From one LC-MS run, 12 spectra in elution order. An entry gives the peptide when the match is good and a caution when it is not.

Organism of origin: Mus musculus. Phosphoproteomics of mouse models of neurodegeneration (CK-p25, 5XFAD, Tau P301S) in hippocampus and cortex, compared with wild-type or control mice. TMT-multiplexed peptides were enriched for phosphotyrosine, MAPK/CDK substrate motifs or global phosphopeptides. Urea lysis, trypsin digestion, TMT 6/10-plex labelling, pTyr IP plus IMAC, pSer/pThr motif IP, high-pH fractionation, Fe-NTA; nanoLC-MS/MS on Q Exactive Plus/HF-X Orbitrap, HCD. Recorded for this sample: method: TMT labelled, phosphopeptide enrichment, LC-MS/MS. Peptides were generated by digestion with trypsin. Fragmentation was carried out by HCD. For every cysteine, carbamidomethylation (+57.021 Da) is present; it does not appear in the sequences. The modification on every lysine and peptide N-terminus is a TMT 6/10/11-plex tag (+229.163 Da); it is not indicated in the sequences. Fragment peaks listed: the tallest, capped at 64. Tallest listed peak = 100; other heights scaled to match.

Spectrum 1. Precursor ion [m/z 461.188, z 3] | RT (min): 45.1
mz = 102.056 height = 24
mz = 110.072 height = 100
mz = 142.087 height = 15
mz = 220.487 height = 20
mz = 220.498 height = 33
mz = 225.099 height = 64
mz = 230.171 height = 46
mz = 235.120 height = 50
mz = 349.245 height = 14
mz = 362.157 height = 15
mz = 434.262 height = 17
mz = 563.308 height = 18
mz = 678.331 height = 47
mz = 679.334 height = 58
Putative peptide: FGEDM[Oxidation]PHS[Phospho]H, confident, 99%
Theoretical neutral mass: 1380.5373 Da
Matched intensity: 76%
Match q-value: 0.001
From protein: Protein deacetylase HDAC6 (Hdac6, Q9Z2V5)
Annotation: {"110.07": "imm(H)", "225.10": "y2-H3PO4", "235.12": "internal PH", "678.33": "b4", "230.17": "intact tag", "102.06": "imm(E)", "563.31": "b3", "434.26": "b2", "362.16": "y3-H3PO4", "349.25": "a1"}

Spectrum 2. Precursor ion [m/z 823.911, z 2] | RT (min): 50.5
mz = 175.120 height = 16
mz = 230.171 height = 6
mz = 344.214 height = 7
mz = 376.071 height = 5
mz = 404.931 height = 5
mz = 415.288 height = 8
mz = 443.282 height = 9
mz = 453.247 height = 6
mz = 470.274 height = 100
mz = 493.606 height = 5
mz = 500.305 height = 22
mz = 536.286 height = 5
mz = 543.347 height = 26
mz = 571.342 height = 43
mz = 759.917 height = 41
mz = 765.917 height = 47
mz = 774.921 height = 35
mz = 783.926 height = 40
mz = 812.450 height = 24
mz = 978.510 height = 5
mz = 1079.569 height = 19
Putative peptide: GGVGAPGSPST[Phospho]PPTR, likely, 70%; or GGVGAPGSPS[Phospho]TPPTR, unlikely, 25%
From protein: Protein phosphatase 1H (Ppm1h, Q3UYC0)
Annotation, assuming the first: {"470.27": "y4", "571.34": "b5", "774.92": "p-H3PO4 2+", "543.35": "a5", "812.45": "b8", "500.31": "b4", "1079.57": "b11-H3PO4", "175.12": "y1", "443.28": "b3", "415.29": "a3", "344.21": "b2", "230.17": "intact tag", "453.25": "y4-NH3"}

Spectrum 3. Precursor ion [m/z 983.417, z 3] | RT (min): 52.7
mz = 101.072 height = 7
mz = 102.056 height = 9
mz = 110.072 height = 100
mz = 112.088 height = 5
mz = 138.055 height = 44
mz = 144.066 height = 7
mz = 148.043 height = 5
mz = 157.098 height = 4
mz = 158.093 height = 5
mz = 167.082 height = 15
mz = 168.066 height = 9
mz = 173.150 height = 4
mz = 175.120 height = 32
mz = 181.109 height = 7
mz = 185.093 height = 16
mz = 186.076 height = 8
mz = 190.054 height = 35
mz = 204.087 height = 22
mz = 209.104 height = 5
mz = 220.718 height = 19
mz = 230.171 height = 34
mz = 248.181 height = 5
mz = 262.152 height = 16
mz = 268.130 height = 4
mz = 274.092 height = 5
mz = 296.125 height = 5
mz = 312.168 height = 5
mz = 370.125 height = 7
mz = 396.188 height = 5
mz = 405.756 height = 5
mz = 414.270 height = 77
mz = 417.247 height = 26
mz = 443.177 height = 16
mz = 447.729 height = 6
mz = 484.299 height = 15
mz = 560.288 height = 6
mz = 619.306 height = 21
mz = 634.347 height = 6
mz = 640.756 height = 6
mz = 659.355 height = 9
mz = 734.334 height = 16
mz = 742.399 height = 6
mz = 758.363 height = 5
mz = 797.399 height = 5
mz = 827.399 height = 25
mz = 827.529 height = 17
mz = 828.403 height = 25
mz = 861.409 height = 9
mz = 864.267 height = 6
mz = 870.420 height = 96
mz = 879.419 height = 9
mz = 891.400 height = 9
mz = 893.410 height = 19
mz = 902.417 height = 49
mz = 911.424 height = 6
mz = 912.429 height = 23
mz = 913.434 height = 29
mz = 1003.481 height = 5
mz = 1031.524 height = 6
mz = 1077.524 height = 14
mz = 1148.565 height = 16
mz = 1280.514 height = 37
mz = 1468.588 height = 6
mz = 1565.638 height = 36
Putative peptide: SSS[Phospho]SVTTSEAHPSTPCSSDDSDLER, unlikely, 20%; or SSSS[Phospho]VTTSEAHPSTPCSSDDSDLER, unlikely, 20%; or S[Phospho]SSSVTTSEAHPSTPCSSDDSDLER, unlikely, 20%; or SS[Phospho]SSVTTSEAHPSTPCSSDDSDLER, unlikely, 20%
Annotation, assuming the first: {"110.07": "imm(H)", "1280.51": "y11", "1565.64": "y14", "230.17": "intact tag", "175.12": "y1", "417.25": "y3", "619.31": "y5", "1148.57": "b10-H3PO4", "734.33": "y6", "1077.52": "b9-H3PO4", "659.36": "b5-H3PO4", "102.06": "imm(E)", "640.76": "y11 2+", "1468.59": "y13", "560.29": "b4-H3PO4", "158.09": "y1-NH3", "112.09": "imm(R-NH3)"}

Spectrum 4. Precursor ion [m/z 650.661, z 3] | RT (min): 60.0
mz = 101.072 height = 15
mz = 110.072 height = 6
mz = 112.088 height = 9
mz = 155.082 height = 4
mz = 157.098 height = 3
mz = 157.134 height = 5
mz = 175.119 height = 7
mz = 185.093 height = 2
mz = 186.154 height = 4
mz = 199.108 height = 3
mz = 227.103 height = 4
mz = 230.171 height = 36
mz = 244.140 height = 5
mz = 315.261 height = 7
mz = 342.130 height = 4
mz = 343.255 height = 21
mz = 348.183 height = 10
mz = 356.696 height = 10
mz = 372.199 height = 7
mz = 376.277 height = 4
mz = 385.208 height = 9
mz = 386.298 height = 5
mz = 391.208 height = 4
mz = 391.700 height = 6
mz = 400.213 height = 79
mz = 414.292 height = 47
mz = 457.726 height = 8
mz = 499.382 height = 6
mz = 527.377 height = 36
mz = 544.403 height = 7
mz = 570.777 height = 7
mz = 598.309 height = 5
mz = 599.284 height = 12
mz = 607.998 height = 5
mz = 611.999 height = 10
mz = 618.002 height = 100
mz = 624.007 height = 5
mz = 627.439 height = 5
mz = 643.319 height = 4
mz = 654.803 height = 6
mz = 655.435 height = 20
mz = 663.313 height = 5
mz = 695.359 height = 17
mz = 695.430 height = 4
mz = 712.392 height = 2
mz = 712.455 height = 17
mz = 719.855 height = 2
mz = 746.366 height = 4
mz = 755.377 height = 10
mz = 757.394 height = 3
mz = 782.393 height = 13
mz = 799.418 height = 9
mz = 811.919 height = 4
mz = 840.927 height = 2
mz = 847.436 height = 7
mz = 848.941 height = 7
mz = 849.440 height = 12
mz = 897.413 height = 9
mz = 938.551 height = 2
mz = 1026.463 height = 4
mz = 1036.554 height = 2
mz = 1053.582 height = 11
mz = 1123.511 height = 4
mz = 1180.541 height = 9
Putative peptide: LAIQGPEDSPSRQS[Phospho]R, probable, 85%; or LAIQGPEDSPS[Phospho]RQSR, unlikely, 10%
Theoretical neutral mass: 1948.9571 Da
Matched intensity: 74%
From protein: Myeloid leukemia factor 2 (Mlf2, Q99KX1)
Annotation, assuming the first: {"618.00": "p-H3PO4 3+", "400.21": "y7-H3PO4 2+", "414.29": "b2", "527.38": "b3", "230.17": "intact tag", "343.26": "b1", "655.44": "b4", "712.46": "b5", "101.07": "imm(Q)", "599.28": "y11-H3PO4 2+", "1053.58": "b8", "356.70": "y6-H3PO4 2+", "755.38": "y14-H3PO4 2+", "112.09": "imm(R-NH3)", "799.42": "y7-H3PO4", "457.73": "y8-H3PO4 2+", "175.12": "y1", "315.26": "a1", "570.78": "y10-H3PO4 2+", "372.20": "y3-H3PO4", "499.38": "a3", "386.30": "a2", "663.31": "y12-H3PO4 2+", "627.44": "a4", "244.14": "y2-H3PO4", "342.13": "internal PED", "227.10": "internal PE", "695.43": "b5-NH3", "155.08": "internal GP", "157.10": "internal SP-CO", "199.11": "internal PE-CO", "185.09": "internal SP", "1036.55": "b8-NH3", "712.39": "y6-H3PO4", "938.55": "b7", "719.86": "y13-H3PO4 2+"}

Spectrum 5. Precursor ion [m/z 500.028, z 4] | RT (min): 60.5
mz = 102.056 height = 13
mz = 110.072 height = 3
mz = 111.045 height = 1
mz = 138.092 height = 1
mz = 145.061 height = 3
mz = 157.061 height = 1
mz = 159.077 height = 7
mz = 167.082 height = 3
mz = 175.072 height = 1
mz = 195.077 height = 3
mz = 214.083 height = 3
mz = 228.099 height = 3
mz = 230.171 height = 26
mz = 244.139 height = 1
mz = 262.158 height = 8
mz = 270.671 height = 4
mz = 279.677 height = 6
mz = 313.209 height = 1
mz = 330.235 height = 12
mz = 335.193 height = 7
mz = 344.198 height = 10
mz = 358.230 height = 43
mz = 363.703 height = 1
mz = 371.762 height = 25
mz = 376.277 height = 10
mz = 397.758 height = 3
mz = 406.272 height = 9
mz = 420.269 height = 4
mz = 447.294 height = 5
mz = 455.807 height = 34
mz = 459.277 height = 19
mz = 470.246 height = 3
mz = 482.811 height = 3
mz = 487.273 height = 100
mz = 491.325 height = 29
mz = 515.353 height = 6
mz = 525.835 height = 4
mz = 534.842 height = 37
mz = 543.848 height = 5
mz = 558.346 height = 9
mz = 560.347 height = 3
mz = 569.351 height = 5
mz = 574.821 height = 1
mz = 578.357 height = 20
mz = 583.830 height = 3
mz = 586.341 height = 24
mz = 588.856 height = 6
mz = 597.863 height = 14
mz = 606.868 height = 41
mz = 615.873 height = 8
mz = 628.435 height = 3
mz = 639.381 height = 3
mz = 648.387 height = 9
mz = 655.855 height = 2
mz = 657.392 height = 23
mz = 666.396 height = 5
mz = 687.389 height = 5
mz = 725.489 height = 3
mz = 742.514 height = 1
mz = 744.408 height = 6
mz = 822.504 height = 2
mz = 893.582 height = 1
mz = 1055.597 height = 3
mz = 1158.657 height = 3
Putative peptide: QEVTGSSAVS[Phospho]PIRK, confident, 99%
Theoretical neutral mass: 1996.0760 Da
Matched intensity: 78%
From protein: Connector enhancer of kinase suppressor of ras 2 (Cnksr2, Q80YA9)
Annotation: {"487.27": "b2", "358.23": "b1", "606.87": "y10-H3PO4 2+", "534.84": "y8-H3PO4 2+", "455.81": "y6-H3PO4 2+", "491.33": "y7-H3PO4 2+", "230.17": "intact tag", "371.76": "y4 2+", "586.34": "b3", "657.39": "y11-H3PO4 2+", "578.36": "y9-H3PO4 2+", "459.28": "a2", "102.06": "imm(E)", "330.24": "a1", "376.28": "y1", "406.27": "y5-H3PO4 2+", "558.35": "a3", "159.08": "internal TG", "515.35": "y2-NH3", "744.41": "b5", "687.39": "b4", "628.44": "y3-NH3", "145.06": "internal GS", "583.83": "y8 2+", "725.49": "y4-NH3", "470.25": "b2-NH3", "655.86": "y10 2+", "175.07": "internal SS", "742.51": "y4", "574.82": "y8-H2O 2+", "157.06": "internal SS-H2O"}

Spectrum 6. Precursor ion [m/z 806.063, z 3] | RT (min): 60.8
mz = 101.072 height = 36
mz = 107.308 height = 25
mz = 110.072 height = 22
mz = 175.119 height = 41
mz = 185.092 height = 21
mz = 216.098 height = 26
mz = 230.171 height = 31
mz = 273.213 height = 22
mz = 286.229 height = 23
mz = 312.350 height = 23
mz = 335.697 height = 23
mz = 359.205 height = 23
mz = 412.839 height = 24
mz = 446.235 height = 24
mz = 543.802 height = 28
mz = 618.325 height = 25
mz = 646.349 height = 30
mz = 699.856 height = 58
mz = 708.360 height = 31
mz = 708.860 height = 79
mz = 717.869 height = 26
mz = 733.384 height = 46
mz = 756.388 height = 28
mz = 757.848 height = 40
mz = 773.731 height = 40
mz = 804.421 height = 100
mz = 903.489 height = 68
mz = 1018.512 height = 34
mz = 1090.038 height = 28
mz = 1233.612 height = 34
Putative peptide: RQSS[Phospho]VTSQSQDVASLSSPSR, possible, 55%; or RQS[Phospho]SVTSQSQDVASLSSPSR, unlikely, 30%; or RQSSVTS[Phospho]QSQDVASLSSPSR, unlikely, 5%; or RQSSVT[Phospho]SQSQDVASLSSPSR, unlikely, 5%
From protein: Calcium-transporting ATPase (Atp2b2, S4R1C4)
Annotation, assuming the first: {"804.42": "y8", "903.49": "y9", "733.38": "y7", "175.12": "y1", "101.07": "imm(Q)", "1018.51": "y10", "1233.61": "y12", "230.17": "intact tag", "708.36": "b11-H3PO4 2+", "646.35": "y6", "216.10": "internal QS", "446.24": "y4", "335.70": "b4-H3PO4 2+", "359.21": "y3", "185.09": "internal SP"}

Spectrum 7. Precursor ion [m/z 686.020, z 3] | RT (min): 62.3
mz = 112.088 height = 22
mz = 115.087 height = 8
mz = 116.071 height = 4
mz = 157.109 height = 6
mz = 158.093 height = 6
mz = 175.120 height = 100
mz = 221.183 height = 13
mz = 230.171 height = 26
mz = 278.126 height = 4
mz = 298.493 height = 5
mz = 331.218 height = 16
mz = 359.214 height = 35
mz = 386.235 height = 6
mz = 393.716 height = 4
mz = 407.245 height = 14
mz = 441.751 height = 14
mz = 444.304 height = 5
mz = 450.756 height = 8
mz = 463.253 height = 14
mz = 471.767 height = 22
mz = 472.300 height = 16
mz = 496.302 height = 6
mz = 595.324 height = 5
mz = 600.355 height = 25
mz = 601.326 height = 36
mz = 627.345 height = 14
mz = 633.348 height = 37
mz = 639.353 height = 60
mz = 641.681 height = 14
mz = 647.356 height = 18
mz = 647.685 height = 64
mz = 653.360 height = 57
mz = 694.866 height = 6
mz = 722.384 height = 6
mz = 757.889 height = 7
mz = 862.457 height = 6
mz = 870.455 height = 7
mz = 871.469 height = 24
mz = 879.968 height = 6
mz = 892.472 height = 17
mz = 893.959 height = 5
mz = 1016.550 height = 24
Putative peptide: EIQSITDESRGS[Phospho]IRR, likely, 70%; or EIQSITDES[Phospho]RGSIRR, unlikely, 25%
From protein: Solute carrier family 12 member 5 (Slc12a5, Q91V14)
Annotation, assuming the first: {"175.12": "y1", "653.36": "p-H3PO4 3+", "359.21": "b1", "230.17": "intact tag", "600.36": "b3", "1016.55": "b7", "471.77": "y8-H3PO4 2+", "112.09": "imm(R-NH3)", "892.47": "b14-H3PO4 2+", "472.30": "b2", "331.22": "y2", "407.25": "y7-H3PO4 2+", "757.89": "b12-H3PO4 2+", "694.87": "b10 2+", "157.11": "y1-H2O", "158.09": "y1-NH3", "444.30": "y3"}

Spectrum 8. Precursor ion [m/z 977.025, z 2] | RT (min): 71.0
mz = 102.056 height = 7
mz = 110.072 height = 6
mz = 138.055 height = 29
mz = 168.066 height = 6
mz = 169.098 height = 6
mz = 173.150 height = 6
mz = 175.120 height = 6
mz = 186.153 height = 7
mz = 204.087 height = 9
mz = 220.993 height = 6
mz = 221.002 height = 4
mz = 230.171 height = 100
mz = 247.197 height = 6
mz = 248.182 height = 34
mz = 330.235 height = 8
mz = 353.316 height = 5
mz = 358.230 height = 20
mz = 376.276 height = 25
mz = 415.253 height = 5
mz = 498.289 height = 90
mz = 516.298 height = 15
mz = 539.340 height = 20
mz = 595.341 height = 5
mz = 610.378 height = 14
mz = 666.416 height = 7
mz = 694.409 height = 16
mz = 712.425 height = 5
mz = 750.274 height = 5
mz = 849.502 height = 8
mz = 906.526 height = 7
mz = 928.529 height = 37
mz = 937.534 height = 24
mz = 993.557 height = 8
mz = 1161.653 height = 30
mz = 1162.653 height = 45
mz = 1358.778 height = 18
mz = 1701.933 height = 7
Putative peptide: QGT[Phospho]PVPASGPAAAYK, confident, 99%
Theoretical neutral mass: 1952.0174 Da
Matched intensity: 54%
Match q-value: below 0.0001
From protein: Voltage-dependent R-type calcium channel subunit alpha-1E (Cacna1e, Q61290)
Annotation: {"230.17": "intact tag", "498.29": "b3-H3PO4", "1161.65": "y10", "376.28": "y1", "358.23": "b1", "539.34": "y2", "694.41": "b5-H3PO4", "610.38": "y3", "330.24": "a1", "993.56": "y8", "849.50": "y6", "906.53": "y7", "595.34": "b4-H3PO4", "415.25": "b2"}

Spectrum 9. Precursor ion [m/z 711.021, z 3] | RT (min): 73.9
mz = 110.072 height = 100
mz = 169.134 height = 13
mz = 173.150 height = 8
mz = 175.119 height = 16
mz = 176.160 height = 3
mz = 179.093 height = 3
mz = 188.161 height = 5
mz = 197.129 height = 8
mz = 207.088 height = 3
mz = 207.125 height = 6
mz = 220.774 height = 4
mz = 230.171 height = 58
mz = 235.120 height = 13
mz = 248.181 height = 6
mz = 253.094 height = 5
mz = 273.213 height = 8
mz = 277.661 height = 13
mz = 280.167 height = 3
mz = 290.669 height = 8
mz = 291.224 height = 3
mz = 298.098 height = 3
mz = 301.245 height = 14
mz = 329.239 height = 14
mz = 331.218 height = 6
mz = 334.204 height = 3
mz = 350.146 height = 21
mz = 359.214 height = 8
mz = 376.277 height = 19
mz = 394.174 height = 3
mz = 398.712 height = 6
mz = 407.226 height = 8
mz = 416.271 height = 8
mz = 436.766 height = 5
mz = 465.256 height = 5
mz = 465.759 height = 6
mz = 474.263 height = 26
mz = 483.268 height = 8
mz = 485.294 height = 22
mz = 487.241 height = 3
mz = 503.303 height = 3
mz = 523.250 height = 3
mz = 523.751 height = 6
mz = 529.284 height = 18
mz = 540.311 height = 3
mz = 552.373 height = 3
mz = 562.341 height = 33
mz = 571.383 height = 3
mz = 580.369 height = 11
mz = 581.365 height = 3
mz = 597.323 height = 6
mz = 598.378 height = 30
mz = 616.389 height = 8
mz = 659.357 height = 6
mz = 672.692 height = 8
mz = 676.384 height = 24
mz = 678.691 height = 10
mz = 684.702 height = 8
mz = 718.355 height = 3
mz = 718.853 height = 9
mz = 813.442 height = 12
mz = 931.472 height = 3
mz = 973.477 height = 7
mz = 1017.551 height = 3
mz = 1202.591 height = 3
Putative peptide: VSS[Phospho]IPHDLCHNGEK, confident, 98%
Theoretical neutral mass: 2130.0335 Da
Matched intensity: 64%
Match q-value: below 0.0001
From protein: Stromal interaction molecule 2 (Stim2, P83093)
Annotation: {"110.07": "imm(H)", "230.17": "intact tag", "562.34": "y3", "598.38": "b4-H3PO4", "474.26": "b7-H3PO4 2+", "676.38": "y4", "485.29": "b3-H3PO4", "350.15": "internal PHD", "376.28": "y1", "329.24": "b1", "301.25": "a1", "235.12": "internal PH", "813.44": "y5", "407.23": "y5 2+", "416.27": "b2", "973.48": "y6", "207.13": "internal PH-CO", "659.36": "y4-NH3", "398.71": "y5-NH3 2+", "253.09": "internal HD", "298.10": "internal CH", "718.36": "y10 2+", "523.25": "b7 2+", "487.24": "y6 2+"}

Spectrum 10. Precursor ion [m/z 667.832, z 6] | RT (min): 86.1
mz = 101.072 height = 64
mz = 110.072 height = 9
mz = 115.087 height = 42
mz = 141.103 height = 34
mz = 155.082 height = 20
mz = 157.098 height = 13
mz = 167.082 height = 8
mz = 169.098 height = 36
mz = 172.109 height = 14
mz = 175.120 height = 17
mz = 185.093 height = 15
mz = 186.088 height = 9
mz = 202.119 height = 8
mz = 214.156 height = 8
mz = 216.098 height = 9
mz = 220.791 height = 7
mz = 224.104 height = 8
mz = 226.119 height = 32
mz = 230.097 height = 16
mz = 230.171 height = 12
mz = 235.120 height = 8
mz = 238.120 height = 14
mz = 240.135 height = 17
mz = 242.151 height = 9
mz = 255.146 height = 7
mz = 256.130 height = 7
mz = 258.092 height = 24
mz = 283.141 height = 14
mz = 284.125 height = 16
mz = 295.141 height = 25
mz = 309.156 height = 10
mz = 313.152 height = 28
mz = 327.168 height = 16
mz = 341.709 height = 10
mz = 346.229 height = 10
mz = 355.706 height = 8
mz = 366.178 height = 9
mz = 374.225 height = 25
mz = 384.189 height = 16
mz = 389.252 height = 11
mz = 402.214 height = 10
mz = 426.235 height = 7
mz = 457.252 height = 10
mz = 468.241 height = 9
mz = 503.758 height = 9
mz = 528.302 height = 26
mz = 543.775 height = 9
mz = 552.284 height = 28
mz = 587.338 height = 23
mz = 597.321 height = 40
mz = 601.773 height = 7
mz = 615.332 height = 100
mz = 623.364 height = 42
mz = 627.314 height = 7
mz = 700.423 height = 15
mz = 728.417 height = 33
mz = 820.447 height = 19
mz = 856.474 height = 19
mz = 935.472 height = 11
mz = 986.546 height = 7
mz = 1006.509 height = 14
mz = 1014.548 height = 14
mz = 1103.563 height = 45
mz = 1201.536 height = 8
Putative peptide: GSPGSIQGTPCPGTQLGPQPAASPSQLPADQS[Phospho]PHTLR, probable, 90%
Theoretical neutral mass: 4000.9305 Da
Matched intensity: 87%
From protein: Rho GTPase-activating protein 44 (Arhgap44, Q5SSM3)
Annotation: {"615.33": "b5", "101.07": "imm(Q)", "1103.56": "y10-H3PO4", "623.36": "y5", "597.32": "b5-H2O", "169.10": "internal PA", "141.10": "internal PA-CO", "728.42": "b6", "226.12": "internal PQ", "313.15": "internal PSQ", "552.28": "y10-H3PO4 2+", "528.30": "b4", "374.23": "b2", "295.14": "internal PSQ-H2O", "258.09": "internal PC", "587.34": "a5", "155.08": "internal PG", "820.45": "y7-H3PO4", "856.47": "b7", "240.14": "internal PAA", "175.12": "y1", "284.13": "internal PAD", "327.17": "internal PAAS", "384.19": "internal QGTP", "230.10": "internal PC-CO", "185.09": "internal SP", "700.42": "a6", "283.14": "internal GPQ", "238.12": "internal GTP-H2O", "1006.51": "y9-H3PO4", "1014.55": "b9", "157.10": "internal SP-CO", "230.17": "intact tag", "935.47": "y8-H3PO4", "389.25": "y3", "346.23": "a2", "186.09": "internal QG", "110.07": "imm(H)", "242.15": "internal IQ", "503.76": "y9-H3PO4 2+", "216.10": "internal SQ", "468.24": "y8-H3PO4 2+", "167.08": "internal SP-H2O", "214.16": "internal IQ-CO", "235.12": "internal PH", "1201.54": "y10", "255.15": "y4-NH3 2+", "986.55": "a9", "426.24": "internal PSQL", "256.13": "internal GTP"}

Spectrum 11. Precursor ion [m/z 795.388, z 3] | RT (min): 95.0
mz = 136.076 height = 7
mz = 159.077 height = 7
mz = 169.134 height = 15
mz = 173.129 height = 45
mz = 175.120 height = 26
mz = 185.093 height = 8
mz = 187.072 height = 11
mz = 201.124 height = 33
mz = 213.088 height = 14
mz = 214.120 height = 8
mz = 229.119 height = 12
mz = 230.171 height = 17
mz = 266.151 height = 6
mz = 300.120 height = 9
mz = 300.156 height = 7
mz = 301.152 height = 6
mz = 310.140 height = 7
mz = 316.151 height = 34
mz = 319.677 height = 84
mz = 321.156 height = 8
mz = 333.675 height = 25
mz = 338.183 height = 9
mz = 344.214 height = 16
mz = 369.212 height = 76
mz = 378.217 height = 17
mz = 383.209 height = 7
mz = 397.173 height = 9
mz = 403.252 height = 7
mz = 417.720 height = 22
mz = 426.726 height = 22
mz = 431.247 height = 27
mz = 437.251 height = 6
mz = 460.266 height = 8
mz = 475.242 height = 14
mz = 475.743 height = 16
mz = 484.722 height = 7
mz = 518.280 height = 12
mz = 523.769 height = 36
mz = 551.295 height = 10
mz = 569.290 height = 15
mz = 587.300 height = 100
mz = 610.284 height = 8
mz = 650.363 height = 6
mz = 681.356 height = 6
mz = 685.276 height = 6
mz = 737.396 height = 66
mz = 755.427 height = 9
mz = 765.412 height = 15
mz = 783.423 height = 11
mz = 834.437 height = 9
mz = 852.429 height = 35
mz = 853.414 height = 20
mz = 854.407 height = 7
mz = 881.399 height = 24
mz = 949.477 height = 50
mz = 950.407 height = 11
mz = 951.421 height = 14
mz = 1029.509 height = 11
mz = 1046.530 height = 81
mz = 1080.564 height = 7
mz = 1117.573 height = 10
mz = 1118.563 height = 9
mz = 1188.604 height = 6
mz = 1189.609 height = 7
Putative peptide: NSSS[Phospho]PVSLDAAPPDSVNVYR, probable, 95%
Theoretical neutral mass: 2383.1260 Da
Matched intensity: 68%
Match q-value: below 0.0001
From protein: Ubiquitin carboxyl-terminal hydrolase 54 (Usp54, Q8BL06)
Annotation: {"587.30": "b4-H3PO4", "1046.53": "y9", "737.40": "y6", "949.48": "y8", "173.13": "internal SL-CO", "523.77": "y9 2+", "852.43": "y7", "316.15": "internal SLD", "201.12": "internal SL", "431.25": "b2", "175.12": "y1", "881.40": "b6", "230.17": "intact tag", "475.74": "y8 2+ isotope", "344.21": "b1", "475.24": "y8 2+", "213.09": "internal PD", "518.28": "b3", "229.12": "internal LD", "187.07": "internal DA", "783.42": "b6-H3PO4", "1029.51": "y9-NH3", "551.30": "y4", "1117.57": "y10", "338.18": "y2", "300.12": "internal PDS", "397.17": "internal PPDS", "185.09": "internal PD-CO", "214.12": "internal VN", "321.16": "y2-NH3", "610.28": "internal PPDSVN", "310.14": "internal PPD", "159.08": "internal DA-CO", "300.16": "internal LDA", "403.25": "a2", "1189.61": "y11 isotope", "136.08": "imm(Y)", "1188.60": "y11", "301.15": "internal SVN", "266.15": "internal APP", "685.28": "b4", "650.36": "y5", "437.25": "y3"}

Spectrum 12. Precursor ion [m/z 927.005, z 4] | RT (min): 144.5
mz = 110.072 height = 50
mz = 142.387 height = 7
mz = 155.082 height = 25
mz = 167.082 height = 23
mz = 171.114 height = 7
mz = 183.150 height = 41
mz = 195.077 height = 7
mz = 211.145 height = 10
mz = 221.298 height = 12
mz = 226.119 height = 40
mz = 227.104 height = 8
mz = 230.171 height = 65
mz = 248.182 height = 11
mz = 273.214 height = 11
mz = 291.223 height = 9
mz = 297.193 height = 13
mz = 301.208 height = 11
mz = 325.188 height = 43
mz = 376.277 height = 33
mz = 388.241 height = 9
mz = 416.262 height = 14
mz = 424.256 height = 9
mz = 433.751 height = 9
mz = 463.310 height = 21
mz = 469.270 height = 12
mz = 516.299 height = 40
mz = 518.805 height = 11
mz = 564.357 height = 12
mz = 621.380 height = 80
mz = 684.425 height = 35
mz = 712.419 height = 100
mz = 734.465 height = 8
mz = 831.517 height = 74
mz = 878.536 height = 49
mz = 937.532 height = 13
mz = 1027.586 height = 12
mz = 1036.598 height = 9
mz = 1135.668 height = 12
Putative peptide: ASAGPVPGAVVIAEGLHPSLPS[Phospho]PTGNSTPLGTSK, unlikely, 35%; or ASAGPVPGAVVIAEGLHPSLPSPTGNST[Phospho]PLGTSK, unlikely, 30%; or ASAGPVPGAVVIAEGLHPS[Phospho]LPSPTGNSTPLGTSK, unlikely, 10%; or ASAGPVPGAVVIAEGLHPSLPSPTGNS[Phospho]TPLGTSK, unlikely, 10%
From protein: TBC1 domain family member 10B (Tbc1d10b, Q8BHL3)
Annotation, assuming the first: {"712.42": "b6", "621.38": "y4", "831.52": "y6", "230.17": "intact tag", "110.07": "imm(H)", "325.19": "internal AGPV", "183.15": "internal LP-CO", "226.12": "internal AGP", "516.30": "b4", "684.43": "a6", "376.28": "y1", "155.08": "internal GP", "463.31": "y2", "416.26": "y6 2+", "937.53": "b9", "1135.67": "b11", "564.36": "y3", "273.21": "a1", "301.21": "b1", "211.15": "internal LP", "424.26": "internal PGAVV", "1036.60": "b10", "388.24": "b2", "734.47": "y5", "171.11": "internal AV"}